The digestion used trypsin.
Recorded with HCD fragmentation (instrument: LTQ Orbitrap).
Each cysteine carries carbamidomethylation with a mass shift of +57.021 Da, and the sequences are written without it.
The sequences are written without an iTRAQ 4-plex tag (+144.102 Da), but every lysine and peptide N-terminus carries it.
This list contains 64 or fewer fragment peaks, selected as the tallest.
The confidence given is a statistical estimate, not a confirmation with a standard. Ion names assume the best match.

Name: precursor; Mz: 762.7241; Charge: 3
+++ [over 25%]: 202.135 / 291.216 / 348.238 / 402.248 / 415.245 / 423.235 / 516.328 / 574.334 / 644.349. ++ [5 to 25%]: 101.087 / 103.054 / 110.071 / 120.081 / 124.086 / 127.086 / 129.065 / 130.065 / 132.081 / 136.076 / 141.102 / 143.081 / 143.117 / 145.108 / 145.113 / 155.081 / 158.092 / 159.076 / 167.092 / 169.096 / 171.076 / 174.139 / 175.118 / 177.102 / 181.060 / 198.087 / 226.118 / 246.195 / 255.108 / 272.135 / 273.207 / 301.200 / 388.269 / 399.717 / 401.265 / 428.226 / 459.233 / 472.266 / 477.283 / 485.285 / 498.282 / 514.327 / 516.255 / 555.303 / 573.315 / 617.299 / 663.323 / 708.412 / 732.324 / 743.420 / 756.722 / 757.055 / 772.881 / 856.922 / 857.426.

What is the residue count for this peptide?
It has 19 residues.

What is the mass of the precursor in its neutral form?
2285.150 Da, obtained as 3 × (m/z − 1.00728).

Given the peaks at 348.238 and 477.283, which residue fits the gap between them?
The gap equals 129.045 and corresponds to glutamate (E), which has a residue mass of 129.043.

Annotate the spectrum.
- 291.216: y1+ +K
- 348.238: y2+ +G
- 477.283: y3+ +E
- 574.334: y4+ +P
- 423.235: y6++ +RD
- 857.426: y14++
- 301.200: b2+ +GV
- 415.245: b3+ +N
- 573.315: b5+ +TG
- 644.349: b6+ +A
- 743.420: b7+ +V
- 856.922: b15++
- 498.282: b4-H2O+
- 555.303: b5-H2O+
- 174.139: a1+
- 273.207: a2+
- 756.722: parent-H2O+++
- 757.055: parent-NH3+++
- 129.065: GA internal
- 159.076: TG internal
- 272.135: DR internal
- 136.076: immonium Y

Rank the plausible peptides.
GVNTGAVGSYIYDRDPEGK
Chance of being right: 99%